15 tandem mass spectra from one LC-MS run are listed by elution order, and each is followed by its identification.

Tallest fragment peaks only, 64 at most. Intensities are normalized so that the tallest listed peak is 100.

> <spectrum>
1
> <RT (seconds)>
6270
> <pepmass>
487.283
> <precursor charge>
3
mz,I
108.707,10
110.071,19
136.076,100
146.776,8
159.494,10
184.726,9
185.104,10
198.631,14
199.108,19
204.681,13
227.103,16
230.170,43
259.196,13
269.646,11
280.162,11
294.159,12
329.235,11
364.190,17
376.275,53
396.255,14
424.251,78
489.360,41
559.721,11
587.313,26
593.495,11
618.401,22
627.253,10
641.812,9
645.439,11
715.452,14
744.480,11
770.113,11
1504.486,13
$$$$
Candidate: [TMT6plex]-GHYASPEIK[TMT6plex]
Confidence: 99%
Ions assigned:
mz,ion
110.071,imm(H)
136.076,imm(Y)
199.108,int PE-CO
227.103,int PE
230.170,whole tag
259.196,a1
294.159,b3++
364.190,b5-H2O++
376.275,y1
396.255,a2
424.251,b2
489.360,y2
587.313,b3
618.401,y3
715.452,y4

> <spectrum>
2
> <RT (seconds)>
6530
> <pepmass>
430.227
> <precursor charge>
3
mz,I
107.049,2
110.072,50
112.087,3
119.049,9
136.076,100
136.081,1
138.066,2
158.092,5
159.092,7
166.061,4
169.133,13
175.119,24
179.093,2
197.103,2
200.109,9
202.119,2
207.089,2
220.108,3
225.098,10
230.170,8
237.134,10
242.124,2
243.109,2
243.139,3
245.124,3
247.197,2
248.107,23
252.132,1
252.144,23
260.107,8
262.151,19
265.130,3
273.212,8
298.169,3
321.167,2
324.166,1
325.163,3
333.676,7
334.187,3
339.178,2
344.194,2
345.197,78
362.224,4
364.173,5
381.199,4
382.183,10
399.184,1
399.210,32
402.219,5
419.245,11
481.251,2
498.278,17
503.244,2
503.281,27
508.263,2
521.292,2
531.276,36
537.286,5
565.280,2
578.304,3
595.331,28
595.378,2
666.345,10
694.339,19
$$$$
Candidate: [TMT6plex]-DWYPVHSR
Confidence: 99%
Ions assigned:
mz,ion
110.072,imm(H)
112.087,imm(R-NH3)
136.076,imm(Y)
158.092,y1-NH3
159.092,imm(W)
175.119,y1
197.103,int HS-CO
200.109,y3++
207.089,int HS-H2O
225.098,int HS
230.170,whole tag
237.134,int VH
245.124,y2-NH3
262.151,y2
298.169,y5++
324.166,int VHS
334.187,int PVH
345.197,b1
381.199,y3-H2O
382.183,y3-NH3
399.210,y3
481.251,y4-NH3
498.278,y4
503.281,a2
531.276,b2
578.304,y5-NH3
595.331,y5
666.345,a3
694.339,b3

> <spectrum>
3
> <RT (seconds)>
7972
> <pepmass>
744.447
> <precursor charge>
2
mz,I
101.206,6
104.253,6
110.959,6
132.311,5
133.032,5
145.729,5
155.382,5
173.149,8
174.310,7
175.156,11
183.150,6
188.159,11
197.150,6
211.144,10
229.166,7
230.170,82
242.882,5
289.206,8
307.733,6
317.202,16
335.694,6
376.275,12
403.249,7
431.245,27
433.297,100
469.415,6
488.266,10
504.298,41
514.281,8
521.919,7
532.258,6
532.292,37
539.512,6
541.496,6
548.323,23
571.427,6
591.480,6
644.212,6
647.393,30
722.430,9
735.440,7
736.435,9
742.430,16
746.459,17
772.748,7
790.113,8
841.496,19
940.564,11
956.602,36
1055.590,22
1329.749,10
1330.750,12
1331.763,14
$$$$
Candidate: [TMT6plex]-SNTPIVVDGK[TMT6plex]
Confidence: 99%
Ions assigned:
mz,ion
183.150,int PI-CO
211.144,int PI
230.170,whole tag
289.206,a1
317.202,b1
376.275,y1
403.249,a2
431.245,b2
433.297,y2
504.298,a3
514.281,b3-H2O
532.292,b3
548.323,y3
647.393,y4
735.440,precursor-H2O++
742.430,b5
746.459,y5
841.496,b6
940.564,b7
956.602,y7
1055.590,b8

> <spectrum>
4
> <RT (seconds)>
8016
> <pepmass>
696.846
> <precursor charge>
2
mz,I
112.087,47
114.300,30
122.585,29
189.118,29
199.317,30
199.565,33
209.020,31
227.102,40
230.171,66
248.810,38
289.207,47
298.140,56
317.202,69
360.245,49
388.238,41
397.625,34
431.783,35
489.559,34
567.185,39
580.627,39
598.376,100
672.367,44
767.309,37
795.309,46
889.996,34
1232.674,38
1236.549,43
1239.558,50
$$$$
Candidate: [TMT6plex]-SAPLPEAC[Methylthio]SSR
Confidence: 90%
Ions assigned:
mz,ion
112.087,imm(R-NH3)
230.171,whole tag
289.207,a1
298.140,int PEA
317.202,b1
360.245,a2
388.238,b2
598.376,b4
795.309,y7

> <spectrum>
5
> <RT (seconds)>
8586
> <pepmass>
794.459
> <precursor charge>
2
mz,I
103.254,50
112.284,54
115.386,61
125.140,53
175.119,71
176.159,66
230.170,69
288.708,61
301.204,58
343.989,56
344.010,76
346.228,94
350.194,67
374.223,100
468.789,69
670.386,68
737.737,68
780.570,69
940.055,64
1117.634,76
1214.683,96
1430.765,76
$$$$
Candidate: [TMT6plex]-GSPPPGPVPEGVIR
Confidence: 90%
Ions assigned:
mz,ion
175.119,y1
230.170,whole tag
346.228,a2
374.223,b2
670.386,y6
1117.634,y11
1214.683,y12

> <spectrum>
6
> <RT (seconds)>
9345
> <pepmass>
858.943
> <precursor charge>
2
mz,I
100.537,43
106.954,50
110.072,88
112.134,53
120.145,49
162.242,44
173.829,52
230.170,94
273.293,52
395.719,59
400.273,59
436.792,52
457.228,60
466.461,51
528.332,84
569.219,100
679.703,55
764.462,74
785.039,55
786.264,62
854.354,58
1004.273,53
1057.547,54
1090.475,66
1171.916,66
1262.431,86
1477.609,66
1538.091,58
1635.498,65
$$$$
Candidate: [TMT6plex]-GLQVHVVADAC[Methylthio]SSR
Confidence: 90%
Ions assigned:
mz,ion
110.072,imm(H)
230.170,whole tag
400.273,b2
528.332,b3
569.219,y5
764.462,b5
854.354,y8
1090.475,y10

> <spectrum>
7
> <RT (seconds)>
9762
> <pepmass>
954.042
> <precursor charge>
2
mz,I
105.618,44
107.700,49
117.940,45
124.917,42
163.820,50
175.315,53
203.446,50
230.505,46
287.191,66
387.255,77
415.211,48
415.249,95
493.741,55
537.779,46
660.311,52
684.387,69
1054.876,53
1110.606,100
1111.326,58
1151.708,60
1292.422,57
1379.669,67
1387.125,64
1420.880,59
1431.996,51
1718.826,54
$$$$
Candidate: [TMT6plex]-GQPATLPPPAQVQAFR
Confidence: 90%
Ions assigned:
mz,ion
287.191,b1
387.255,a2
415.249,b2
684.387,b5
1110.606,y10

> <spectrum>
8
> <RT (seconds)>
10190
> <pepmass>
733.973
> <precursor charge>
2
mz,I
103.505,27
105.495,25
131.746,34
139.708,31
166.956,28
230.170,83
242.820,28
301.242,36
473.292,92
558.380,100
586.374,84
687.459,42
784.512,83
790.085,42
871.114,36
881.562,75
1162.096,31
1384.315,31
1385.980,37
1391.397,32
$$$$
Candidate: [TMT6plex]-VSGIPPPTLK[TMT6plex]
Confidence: 90%
Ions assigned:
mz,ion
230.170,whole tag
301.242,a1
473.292,b3
558.380,a4
586.374,b4
687.459,y4
784.512,y5
881.562,y6

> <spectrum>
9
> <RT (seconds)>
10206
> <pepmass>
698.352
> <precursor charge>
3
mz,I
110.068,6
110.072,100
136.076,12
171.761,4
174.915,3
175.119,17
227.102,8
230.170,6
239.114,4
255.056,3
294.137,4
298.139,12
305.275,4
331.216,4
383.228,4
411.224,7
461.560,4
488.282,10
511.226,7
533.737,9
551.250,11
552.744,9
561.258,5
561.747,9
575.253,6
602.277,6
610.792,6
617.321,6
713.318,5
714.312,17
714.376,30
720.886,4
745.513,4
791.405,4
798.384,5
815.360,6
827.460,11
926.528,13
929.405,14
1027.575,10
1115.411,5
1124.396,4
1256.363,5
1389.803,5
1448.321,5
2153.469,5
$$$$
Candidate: [TMT6plex]-TC[Methylthio]AYTNHTVLPEALER
Confidence: 99%
Ions assigned:
mz,ion
110.072,imm(H)
136.076,imm(Y)
175.119,y1
227.102,int PE
230.170,whole tag
239.114,int HT
298.139,int PEA
331.216,b1
411.224,int LPEA
488.282,y4
533.737,b7++
551.250,b3
575.253,b8-H2O++
617.321,y5
714.312,b4
714.376,y6
815.360,b5
827.460,y7
926.528,y8
929.405,b6
1027.575,y9

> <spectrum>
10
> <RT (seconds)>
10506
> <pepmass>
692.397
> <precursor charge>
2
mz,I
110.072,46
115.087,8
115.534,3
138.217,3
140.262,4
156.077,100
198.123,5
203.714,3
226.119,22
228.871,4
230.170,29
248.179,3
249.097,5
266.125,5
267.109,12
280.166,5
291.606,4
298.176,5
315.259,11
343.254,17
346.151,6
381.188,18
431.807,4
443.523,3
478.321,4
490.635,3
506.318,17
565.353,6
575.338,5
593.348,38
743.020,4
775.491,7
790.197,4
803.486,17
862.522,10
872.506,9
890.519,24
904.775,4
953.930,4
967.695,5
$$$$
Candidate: [TMT6plex]-IYSPLSLPQH
Confidence: 99%
Ions assigned:
mz,ion
110.072,imm(H)
156.077,y1
198.123,int PQ-CO
226.119,int PQ
230.170,whole tag
266.125,y2-H2O
267.109,y2-NH3
280.166,int SPL-H2O
298.176,int SPL
315.259,a1
343.254,b1
381.188,y3
478.321,a2
506.318,b2
565.353,a3
575.338,b3-H2O
593.348,b3
775.491,a5
803.486,b5
862.522,a6
872.506,b6-H2O
890.519,b6

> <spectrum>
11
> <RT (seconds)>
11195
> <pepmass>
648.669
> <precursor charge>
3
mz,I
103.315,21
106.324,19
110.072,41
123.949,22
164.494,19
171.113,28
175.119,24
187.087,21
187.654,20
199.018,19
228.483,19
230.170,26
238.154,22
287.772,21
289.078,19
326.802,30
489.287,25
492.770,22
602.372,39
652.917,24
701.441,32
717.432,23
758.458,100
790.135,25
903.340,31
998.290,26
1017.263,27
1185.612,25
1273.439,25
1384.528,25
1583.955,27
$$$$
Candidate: [TMT6plex]-TTGLVGLAVC[Methylthio]ESPHER
Confidence: 90%
Ions assigned:
mz,ion
110.072,imm(H)
175.119,y1
230.170,whole tag
489.287,b3
602.372,b4
701.441,b5
758.458,b6
903.340,y7

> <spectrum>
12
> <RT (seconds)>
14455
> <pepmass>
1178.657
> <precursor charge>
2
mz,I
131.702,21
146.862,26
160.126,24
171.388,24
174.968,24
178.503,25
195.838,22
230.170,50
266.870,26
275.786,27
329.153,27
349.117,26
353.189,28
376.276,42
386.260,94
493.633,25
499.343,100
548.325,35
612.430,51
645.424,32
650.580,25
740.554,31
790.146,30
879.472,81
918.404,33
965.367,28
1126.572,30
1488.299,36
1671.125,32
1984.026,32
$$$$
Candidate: [TMT6plex]-GVILPIWEPQDPSFGDK[TMT6plex]
Confidence: 90%
Ions assigned:
mz,ion
230.170,whole tag
376.276,y1
386.260,b2
499.343,b3
548.325,y3
612.430,b4
879.472,y6

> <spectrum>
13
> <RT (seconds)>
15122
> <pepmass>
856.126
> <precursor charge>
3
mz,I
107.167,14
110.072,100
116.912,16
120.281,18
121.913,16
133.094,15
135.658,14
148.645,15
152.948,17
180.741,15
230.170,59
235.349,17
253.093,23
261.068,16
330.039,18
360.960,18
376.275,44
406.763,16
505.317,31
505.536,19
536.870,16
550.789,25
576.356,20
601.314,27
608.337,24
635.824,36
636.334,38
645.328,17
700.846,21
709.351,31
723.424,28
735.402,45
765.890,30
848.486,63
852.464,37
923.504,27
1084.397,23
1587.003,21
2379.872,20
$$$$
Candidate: [TMT6plex]-YGWVLHDTSELIAEFAEK[TMT6plex]
Confidence: 99%
Ions assigned:
mz,ion
110.072,imm(H)
230.170,whole tag
253.093,int HD
376.275,y1
505.317,y2
550.789,b7++
576.356,y3
601.314,b8++
608.337,a3
635.824,b9-H2O++
636.334,b3
709.351,b10++
723.424,y4
735.402,b4
765.890,b11++
848.486,b5
852.464,y5
923.504,y6

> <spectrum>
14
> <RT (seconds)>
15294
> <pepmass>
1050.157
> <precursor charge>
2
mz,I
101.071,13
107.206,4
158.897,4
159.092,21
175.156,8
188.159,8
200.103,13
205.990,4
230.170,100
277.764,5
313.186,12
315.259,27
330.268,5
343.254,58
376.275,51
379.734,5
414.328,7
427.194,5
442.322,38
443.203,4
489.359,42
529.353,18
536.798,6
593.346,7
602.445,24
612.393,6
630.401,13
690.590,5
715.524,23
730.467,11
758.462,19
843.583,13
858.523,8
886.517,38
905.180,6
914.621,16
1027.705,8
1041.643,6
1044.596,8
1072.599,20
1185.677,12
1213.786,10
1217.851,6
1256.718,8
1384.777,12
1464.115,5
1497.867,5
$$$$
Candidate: [TMT6plex]-LVSTQQWLAQLILK[TMT6plex]
Confidence: 99%
Ions assigned:
mz,ion
101.071,imm(Q)
159.092,imm(W)
200.103,int AQ
230.170,whole tag
313.186,int LAQ
315.259,a1
343.254,b1
376.275,y1
414.328,a2
442.322,b2
443.203,int QQW
489.359,y2
529.353,b3
602.445,y3
612.393,b4-H2O
630.401,b4
715.524,y4
730.467,a5
758.462,b5
843.583,y5
858.523,a6
886.517,b6
914.621,y6
1027.705,y7
1041.643,precursor-NH3++
1044.596,a7
1072.599,b7
1185.677,b8
1213.786,y8
1256.718,b9
1384.777,b10
1497.867,b11

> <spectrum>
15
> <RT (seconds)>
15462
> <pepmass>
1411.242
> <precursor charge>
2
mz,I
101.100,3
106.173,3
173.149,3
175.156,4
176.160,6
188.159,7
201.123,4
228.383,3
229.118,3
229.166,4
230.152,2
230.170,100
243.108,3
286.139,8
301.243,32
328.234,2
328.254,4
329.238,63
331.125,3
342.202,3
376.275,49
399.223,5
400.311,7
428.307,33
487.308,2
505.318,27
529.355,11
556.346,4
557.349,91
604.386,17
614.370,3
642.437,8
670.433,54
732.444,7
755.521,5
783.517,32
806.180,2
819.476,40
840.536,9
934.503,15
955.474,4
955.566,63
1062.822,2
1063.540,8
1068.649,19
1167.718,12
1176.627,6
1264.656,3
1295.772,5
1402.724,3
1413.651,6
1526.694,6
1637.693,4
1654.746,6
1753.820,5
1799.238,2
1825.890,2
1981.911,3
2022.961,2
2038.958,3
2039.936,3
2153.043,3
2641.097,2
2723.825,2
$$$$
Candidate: [TMT6plex]-VVELLGDIVQNC[Methylthio]SLEDSQVEK[TMT6plex]
Confidence: 99%
Ions assigned:
mz,ion
201.123,int SL
229.118,int VE
230.170,whole tag
243.108,int QN
286.139,int LGD
301.243,a1
329.238,b1
331.125,int DSQ
342.202,int VEL
376.275,y1
399.223,int LLGD
400.311,a2
428.307,b2
487.308,y2-H2O
505.318,y2
529.355,a3
557.349,b3
604.386,y3
642.437,a4
670.433,b4
732.444,y4
755.521,a5
783.517,b5
819.476,y5
840.536,b6
934.503,y6
955.566,b7
1063.540,y7
1068.649,b8
1167.718,b9
1176.627,y8
1295.772,b10
1402.724,precursor-NH3++
1526.694,y11
1654.746,y12
1753.820,y13
2038.958,y16

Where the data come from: Organism: Oryctolagus cuniculus. The study tests whether microflow LC-MS/MS can replace nanoflow LC-MS/MS for deep TMT-based proteomics, applied to rabbit left ventricular myocardium from severe daunorubicin-induced cardiomyopathy. Three daunorubicin-treated and three saline control rabbits were TMT-labelled, pooled, and analysed after 1D or 2D (high-pH fractionation) separation. Sample conditions: strain: New Zealand White; material: left ventricular myocardium; tmt channels: daunorubicin-treated and saline control, 3 animals each. Peptides were produced with trypsin as the protease. The instrument was Q Exactive, and the fragmentation method was HCD.